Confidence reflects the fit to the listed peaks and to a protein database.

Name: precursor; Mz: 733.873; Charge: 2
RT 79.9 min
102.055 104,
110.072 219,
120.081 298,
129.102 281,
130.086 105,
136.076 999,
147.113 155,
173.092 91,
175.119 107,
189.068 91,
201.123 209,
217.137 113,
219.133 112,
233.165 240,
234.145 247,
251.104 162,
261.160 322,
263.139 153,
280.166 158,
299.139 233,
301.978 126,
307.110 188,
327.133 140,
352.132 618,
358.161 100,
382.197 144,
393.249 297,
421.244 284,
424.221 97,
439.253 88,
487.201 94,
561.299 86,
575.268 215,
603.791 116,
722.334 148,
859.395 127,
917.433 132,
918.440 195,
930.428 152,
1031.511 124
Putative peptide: FLYLAHFPEDSK
How sure: high
Molecular formula: C71H99N15O19
Calculated mass: 1465.7242 Da
Observed mass: 1465.731 Da
Order taken from the database: F1-L2, P8-D10
Labelled peaks: 147.11 is y1 | 234.15 is y2 | 575.27 is y5 | 722.33 is y6 | 859.40 is y7 | 930.43 is y8 | 603.79 is y10^2+ | 261.16 is b2 | 424.22 is b3 | 129.10 is y1-18 | 130.09 is y1-17 | 233.17 is a2 | 102.06 is immonium E | 110.07 is immonium H | 120.08 is immonium F | 136.08 is immonium Y

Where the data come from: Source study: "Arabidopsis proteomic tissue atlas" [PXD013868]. Taxon: Arabidopsis thaliana. Recorded for this sample: strain: Columbia-0; genotype: wild type. The protein sample was treated with trypsin for digestion. Setup: Q Exactive HF, HCD.